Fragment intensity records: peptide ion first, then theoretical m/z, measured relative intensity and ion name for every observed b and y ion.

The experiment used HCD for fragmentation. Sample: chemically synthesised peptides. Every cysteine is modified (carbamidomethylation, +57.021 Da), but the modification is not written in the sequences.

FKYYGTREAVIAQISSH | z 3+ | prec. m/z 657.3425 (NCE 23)
156.077 151 y1
243.109 61 y2
276.171 242 b2
330.141 61 y3
439.234 91 b3
443.225 30 y4
558.777 30 b9++
571.283 61 y5
608.311 242 b10++
642.321 121 y6
664.854 91 b11++
684.865 151 y13++
700.372 61 b12++
755.405 61 y7
764.401 61 b13++
766.397 303 y14++
847.928 999 y15++

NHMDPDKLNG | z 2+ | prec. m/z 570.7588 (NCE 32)
190.082 270 y2
252.109 999 b2
383.150 290 b3
476.221 120 b8++
498.177 509 b4
513.737 150 y9++
643.341 559 y6
710.256 290 b6
758.368 170 y7
889.408 150 y8

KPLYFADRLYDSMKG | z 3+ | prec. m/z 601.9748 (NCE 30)
204.134 604 y2
226.155 139 b2
335.175 70 y3
339.239 93 b3
422.207 256 y4
485.245 70 y8++
496.272 23 b8++
502.302 70 b4
537.234 70 y5
578.277 23 y10++
634.345 46 b10++
649.371 23 b5
651.811 139 y11++
691.859 302 b11++
700.297 23 y6
733.343 395 y12++
735.375 465 b12++
789.885 325 y13++
800.895 372 b13++
835.435 23 b7
838.411 999 y14++
969.482 46 y8
1155.546 46 y10
1302.615 23 y11

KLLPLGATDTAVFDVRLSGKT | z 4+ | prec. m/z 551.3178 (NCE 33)
120.066 200 y1
226.665 20 b4++
242.186 80 b2
248.160 80 y2
283.207 30 b5++
305.182 80 y3
311.718 80 b6++
331.203 20 y6++
347.237 50 b7++
355.270 819 b3
374.549 20 y10+++
380.737 839 y7++
392.214 70 y4
397.760 50 b8++
438.251 120 y8++
452.323 460 b4
505.298 60 y5
505.798 90 b10++
511.785 969 y9++
561.319 999 y10++
565.407 270 b5
596.838 749 y11++
616.667 60 y18+++
622.429 859 b6
647.362 599 y12++
661.399 140 y6
693.466 709 b7
704.875 360 y13++
755.399 220 y14++
760.468 410 y7
790.918 30 y15++
794.513 110 b8
819.428 140 y16++
875.495 420 y8
875.970 20 y17++
909.540 160 b9
1022.563 739 y9
1081.625 60 b11
1121.631 210 y10
1192.668 70 y11

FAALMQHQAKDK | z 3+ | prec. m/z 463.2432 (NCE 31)
147.113 250 y1
219.113 659 b2
262.140 370 y2
290.150 160 b3
363.698 90 y6++
390.235 110 y3
427.728 60 y7++
461.272 200 y4
493.248 579 y8++
549.790 460 y9++
585.308 999 y10++
589.330 210 y5
620.827 689 y11++
726.389 509 y6
854.448 200 y7
985.488 330 y8
1098.572 30 y9

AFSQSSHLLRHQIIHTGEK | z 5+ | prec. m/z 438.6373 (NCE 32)
147.113 629 y1
219.113 330 b2
276.155 100 y2
286.145 100 y5++
333.177 400 y3
434.225 809 y4
463.259 200 y8++
527.971 809 y13+++
531.788 90 y9++
556.981 320 y14+++
571.283 579 y5
585.985 999 b15+++
609.839 300 y10++
657.689 360 y17+++
666.381 669 y11++
684.367 380 y6
722.923 979 y12++
791.452 360 y13++
797.452 230 y7
834.968 200 y14++
878.484 410 y15++